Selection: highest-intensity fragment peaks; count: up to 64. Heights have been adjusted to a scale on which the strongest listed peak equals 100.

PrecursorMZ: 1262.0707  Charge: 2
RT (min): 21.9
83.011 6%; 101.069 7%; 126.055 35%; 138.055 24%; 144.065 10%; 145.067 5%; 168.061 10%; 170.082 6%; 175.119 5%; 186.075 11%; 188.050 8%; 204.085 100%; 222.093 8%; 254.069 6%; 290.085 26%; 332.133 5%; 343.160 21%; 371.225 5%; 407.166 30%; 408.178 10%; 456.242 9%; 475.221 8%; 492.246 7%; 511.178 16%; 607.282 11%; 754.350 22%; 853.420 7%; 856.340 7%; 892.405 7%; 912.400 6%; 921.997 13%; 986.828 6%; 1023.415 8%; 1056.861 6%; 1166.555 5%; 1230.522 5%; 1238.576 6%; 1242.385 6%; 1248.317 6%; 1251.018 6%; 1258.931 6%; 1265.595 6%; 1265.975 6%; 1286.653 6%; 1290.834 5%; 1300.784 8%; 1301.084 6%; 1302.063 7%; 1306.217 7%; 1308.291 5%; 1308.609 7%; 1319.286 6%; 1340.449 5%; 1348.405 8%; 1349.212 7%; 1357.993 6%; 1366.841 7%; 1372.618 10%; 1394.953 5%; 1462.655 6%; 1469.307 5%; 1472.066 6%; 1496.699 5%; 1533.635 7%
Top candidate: DVQLESGC[Carbamidomethyl]NFDYIEVFDGPYR
Est. probability: 90%
Theoretical neutral mass: 2522.1060 Da
Interpreted peaks: 101.069 imm(Q) | 175.119 y1 | 343.160 b3 | 456.242 b4 | 607.282 y5 | 754.350 y6 | 853.420 y7

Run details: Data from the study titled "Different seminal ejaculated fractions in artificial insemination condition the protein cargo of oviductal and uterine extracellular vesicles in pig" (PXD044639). This one is from Sus scrofa domesticus. Conditions of this sample: strain: Large White x Landrace crossbred sows; time: day 6 after onset of estrus or insemination; method: Agilent 6550 Q-TOF, reversed-phase C18, positive ESI, auto MS/MS. Peptides were generated by digestion with trypsin. Fragmentation type: CID.